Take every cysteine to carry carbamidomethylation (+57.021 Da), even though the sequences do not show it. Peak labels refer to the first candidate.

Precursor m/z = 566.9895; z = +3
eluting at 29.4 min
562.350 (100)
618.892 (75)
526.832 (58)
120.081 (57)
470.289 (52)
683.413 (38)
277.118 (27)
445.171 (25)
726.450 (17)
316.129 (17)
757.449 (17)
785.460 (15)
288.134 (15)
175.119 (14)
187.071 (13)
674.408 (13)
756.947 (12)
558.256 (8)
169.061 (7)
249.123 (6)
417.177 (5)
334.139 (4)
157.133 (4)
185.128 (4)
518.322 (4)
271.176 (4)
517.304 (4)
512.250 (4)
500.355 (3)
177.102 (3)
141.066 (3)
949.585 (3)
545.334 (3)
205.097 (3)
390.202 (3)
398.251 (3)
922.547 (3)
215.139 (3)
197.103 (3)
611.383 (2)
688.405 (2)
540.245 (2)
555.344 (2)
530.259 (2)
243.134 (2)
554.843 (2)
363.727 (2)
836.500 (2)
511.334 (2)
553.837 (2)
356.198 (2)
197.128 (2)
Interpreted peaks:
ion	m/z
Imm-F	120.08
int LA-CO	157.13
b2-H2O	169.06
y1	175.12
int GF-CO	177.10
int LA	185.13
b2	187.07
int GF	205.10
int EL-CO	215.14
int EL	243.13
int FE-CO	249.12
y2-NH3	271.18
int FE	277.12
b3-H2O	316.13
b3	334.14
y6^2	363.73
int FEL	390.20
int ALGR	398.25
b4-H2O	445.17
y8^2	470.29
y4	500.36
y9-NH3^2	518.32
y9^2	526.83
y10-NH3^2	553.84
b5-H2O	558.26
y10^2	562.35
y5-H2O	611.38
y11^2	618.89
y12-H2O^2	674.41
y12^2	683.41
y6	726.45
y13^2	756.95
y13^2 iso1	757.45
y14^2	785.46
y8-NH3	922.55
Proposed sequence: EGFELALGRPEVIIR 0.99
Mods: none; Molecular formula: C77H127N21O22; Monoisotopic mass: 1697.9465 Da; Error: +0.1 ppm; Share of listed intensity explained: 91%; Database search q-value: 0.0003; Precursor neutral mass: 1697.947 Da

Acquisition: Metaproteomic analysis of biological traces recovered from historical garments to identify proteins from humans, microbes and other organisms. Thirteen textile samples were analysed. Recorded for this sample: material: biological traces on historical clothing; extract: SDS-PAGE single band, trypsin digest. Protein cleavage by trypsin. Spectra were acquired on Orbitrap Astral.